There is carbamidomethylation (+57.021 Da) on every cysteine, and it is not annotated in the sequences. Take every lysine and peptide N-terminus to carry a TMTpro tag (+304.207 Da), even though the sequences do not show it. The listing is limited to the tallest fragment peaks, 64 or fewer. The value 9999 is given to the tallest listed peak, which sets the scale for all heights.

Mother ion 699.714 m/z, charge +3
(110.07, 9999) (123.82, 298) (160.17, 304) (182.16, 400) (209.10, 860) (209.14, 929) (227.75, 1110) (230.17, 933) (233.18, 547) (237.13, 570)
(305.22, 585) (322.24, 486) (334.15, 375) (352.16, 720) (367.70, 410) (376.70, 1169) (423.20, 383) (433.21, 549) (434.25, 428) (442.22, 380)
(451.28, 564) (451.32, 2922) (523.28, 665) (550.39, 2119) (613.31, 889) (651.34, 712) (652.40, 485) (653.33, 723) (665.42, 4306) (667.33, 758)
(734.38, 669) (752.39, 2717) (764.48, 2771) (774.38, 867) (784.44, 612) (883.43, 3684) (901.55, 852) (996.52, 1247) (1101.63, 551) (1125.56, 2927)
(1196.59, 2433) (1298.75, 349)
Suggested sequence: W[+31.9898]QTMIEAHVDVK (confidence 0.90)
Intensity explained: 81%
Backbone bonds with an ion: 11 of 11
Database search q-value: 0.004
Species: Homo sapiens
Measured neutral mass: 2096.120 Da
Residues the ladder does not order: none
Peak assignments: 451.32 = y1; 550.39 = y2; 665.42 = y3; 764.48 = y4; 901.55 = y5; 451.28 = y5++; 1101.63 = y7; 523.28 = b1; 651.34 = b2; 752.39 = b3; 883.43 = b4; 996.52 = b5; 1125.56 = b6; 1196.59 = b7; 667.33 = b8++; 774.38 = b10++; 734.38 = b3-H2O; 209.10 = AH internal; 209.14 = HV-CO internal; 237.13 = HV internal; 352.16 = HVD internal; 423.20 = AHVD internal; 110.07 = H immonium; 305.22 = whole tag

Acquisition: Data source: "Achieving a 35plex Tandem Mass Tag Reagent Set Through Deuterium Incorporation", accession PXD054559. The sample is from Homo sapiens. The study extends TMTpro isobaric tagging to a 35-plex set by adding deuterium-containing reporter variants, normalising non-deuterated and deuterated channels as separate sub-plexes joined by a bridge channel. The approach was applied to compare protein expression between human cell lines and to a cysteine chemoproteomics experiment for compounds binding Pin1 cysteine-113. Experimental condition: material: cells. Proteins were proteolysed with trypsin. The spectra were recorded with HCD fragmentation.